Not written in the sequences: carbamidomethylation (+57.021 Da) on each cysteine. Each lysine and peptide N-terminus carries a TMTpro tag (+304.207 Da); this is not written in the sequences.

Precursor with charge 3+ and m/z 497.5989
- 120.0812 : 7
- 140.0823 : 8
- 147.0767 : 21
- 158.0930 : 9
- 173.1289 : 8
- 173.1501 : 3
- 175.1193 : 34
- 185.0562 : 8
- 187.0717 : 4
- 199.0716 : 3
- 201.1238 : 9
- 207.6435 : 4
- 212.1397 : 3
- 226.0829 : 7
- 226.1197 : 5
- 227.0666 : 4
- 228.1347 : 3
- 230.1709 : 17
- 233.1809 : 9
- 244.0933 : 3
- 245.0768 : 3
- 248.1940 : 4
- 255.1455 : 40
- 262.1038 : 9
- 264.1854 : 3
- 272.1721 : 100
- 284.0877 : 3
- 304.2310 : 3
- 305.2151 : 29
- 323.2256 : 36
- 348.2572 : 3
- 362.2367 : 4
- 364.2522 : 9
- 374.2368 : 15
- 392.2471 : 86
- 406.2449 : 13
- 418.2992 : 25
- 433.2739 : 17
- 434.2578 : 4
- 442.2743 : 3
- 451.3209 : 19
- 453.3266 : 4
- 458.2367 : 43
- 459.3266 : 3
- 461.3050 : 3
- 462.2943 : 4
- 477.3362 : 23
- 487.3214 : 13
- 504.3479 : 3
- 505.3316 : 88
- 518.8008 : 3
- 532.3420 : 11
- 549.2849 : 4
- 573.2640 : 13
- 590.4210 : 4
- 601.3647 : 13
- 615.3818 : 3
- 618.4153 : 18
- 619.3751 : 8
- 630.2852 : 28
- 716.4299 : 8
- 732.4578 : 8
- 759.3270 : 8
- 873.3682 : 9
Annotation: y1+ 175.1193; y2+ 272.1721; y4+ 458.2367; y5+ 573.2640; y6+ 630.2852; y7+ 759.3270; y8+ 873.3682; b1+ 392.2471; b2+ 505.3316; b3+ 618.4153; b4+ 732.4578; y1-NH3+ 158.0930; y2-NH3+ 255.1455; b2-H2O+ 487.3214; a1+ 364.2522; a2+ 477.3362; a3+ 590.4210; int EG 187.0717; int NE-H2O 226.0829; int LN 228.1347; int NE 244.0933; intact tag 305.2151
Proposed peptide: SLLNEGDGEPR [0.99]
Chemical formula: C56[13C]7H104N16[15N]2O23
Calculated monoisotopic mass: 1489.7697 Da
Mass error: +3.4 ppm
Backbone bonds with an ion: 9 of 10
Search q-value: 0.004
Stretches of unproven order: G8-E9

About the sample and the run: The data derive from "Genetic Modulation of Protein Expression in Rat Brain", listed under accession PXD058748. Sample from Rattus norvegicus. The sample: material: whole brain. The peptides result from digestion with trypsin. Instrument and fragmentation method: Orbitrap Fusion, HCD.